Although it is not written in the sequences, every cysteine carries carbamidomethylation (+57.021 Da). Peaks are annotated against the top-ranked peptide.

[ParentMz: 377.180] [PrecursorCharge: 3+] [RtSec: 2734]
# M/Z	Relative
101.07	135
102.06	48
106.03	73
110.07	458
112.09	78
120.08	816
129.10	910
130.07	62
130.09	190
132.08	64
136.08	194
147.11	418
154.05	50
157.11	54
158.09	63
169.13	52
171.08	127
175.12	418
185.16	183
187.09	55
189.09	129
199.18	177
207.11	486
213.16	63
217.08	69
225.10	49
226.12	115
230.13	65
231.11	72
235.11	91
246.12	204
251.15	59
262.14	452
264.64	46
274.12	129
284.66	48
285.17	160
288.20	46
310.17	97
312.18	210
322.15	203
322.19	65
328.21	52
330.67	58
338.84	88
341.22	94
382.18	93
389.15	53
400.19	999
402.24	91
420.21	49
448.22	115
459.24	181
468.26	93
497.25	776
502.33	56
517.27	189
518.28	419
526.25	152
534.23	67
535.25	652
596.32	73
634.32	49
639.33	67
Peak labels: y1 = 175.12, y2 = 312.18, y3 = 459.24, y3(2+) = 230.13, y7(3+) = 338.84, b4 = 534.23, y1-H2O = 157.11, y1-NH3 = 158.09, a2 = 235.11, H immonium = 110.07, R-NH3 immonium = 112.09, F immonium = 120.08
Likeliest peptide: DFRDHFHR (prob. 99%)
Cleavages seen: 5 of 7
Taxon: Mus musculus
Observed mass: 1128.518 Da
Likely interfering peptide: RQDPVSWDK/3 at m/z 377.52, with y1 = 147.11, y2 = 262.14, b2 = 285.17, b3 = 400.19, y3 = 448.22, b4 = 497.25, y4 = 535.25, b5 = 596.32, y5 = 634.32

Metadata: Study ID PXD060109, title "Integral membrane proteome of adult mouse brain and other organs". Organism: Mus musculus. The sample: genotype: wild type; material: intestine; extract: integral membrane fraction (carbonate-extracted); time: adult. Protease: trypsin.